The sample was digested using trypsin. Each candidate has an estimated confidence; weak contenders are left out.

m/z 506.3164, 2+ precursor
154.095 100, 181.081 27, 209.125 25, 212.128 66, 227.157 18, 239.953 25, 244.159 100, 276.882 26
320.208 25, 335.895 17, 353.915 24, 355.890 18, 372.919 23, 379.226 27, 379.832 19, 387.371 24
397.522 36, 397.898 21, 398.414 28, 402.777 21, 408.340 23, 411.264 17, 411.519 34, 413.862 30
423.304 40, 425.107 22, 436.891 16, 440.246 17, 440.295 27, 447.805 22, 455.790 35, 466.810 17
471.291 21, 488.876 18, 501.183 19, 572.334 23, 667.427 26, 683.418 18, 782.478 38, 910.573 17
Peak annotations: y4 440.295, y8 2+ 455.790, b5 572.334, y6 683.418, y7 782.478, y8 910.573
Proposed peptide: TKVDKPVPK
Estimated confidence: 90%
Calculated mass: 1010.6124 Da | Precursor error: +5.7 ppm | Cleavages seen: 4 of 8 | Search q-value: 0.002 | Measured neutral mass: 1010.618 Da | Residues whose order the peaks leave open: D4-K5, P6-K9